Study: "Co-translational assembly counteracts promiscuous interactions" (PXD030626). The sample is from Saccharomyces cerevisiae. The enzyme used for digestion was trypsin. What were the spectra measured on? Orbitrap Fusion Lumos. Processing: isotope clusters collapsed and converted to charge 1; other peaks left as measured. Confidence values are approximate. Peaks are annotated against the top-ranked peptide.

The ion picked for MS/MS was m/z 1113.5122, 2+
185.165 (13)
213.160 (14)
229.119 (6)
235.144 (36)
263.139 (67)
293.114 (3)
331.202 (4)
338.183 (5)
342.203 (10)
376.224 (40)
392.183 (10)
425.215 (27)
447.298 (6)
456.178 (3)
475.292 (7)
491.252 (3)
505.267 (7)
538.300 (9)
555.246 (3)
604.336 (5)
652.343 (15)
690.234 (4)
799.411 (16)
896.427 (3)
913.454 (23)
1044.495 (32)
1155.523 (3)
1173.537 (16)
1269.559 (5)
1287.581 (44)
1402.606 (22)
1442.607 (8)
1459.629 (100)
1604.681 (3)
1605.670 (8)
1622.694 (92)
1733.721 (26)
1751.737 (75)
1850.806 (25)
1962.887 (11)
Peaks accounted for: y2 +YR 338.18, y3 +S 425.22, y4 +I 538.30, y5 +N 652.34, y6 +F 799.41, y7 +N 913.45, y8 +M 1044.50, y9 +E 1173.54, y10 +N 1287.58, y11 +D 1402.61, y12 +G 1459.63, y13 +Y 1622.69, y14 +E 1751.74, y15 +V 1850.81, b2 +YV 263.14, b3 +L 376.22, b4 +V 475.29, b5 +E 604.34, y7-NH3 896.43, y9-H2O 1155.52, y10-H2O 1269.56, y12-NH3 1442.61, y13-H2O 1604.68, y13-NH3 1605.67, y14-H2O 1733.72, a2 235.14, a4 447.30, internal VL-CO 185.17, internal VL 213.16, internal VE 229.12, internal EY 293.11, internal LVE 342.20, internal VEY 392.18, internal LVEY 505.27
Proposed peptide: YVLVEYGDNEMNFNISYR 0.99
Modifications: none; Formula: C100H144N24O32S; Theoretical neutral mass: 2225.0099 Da; Mass error: -0.0 ppm; Intensity explained: 97%; Bonds covered: 15 of 17; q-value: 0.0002; Source protein: Urea amidolyase (DUR1,2, P32528); Protein's organism: Saccharomyces cerevisiae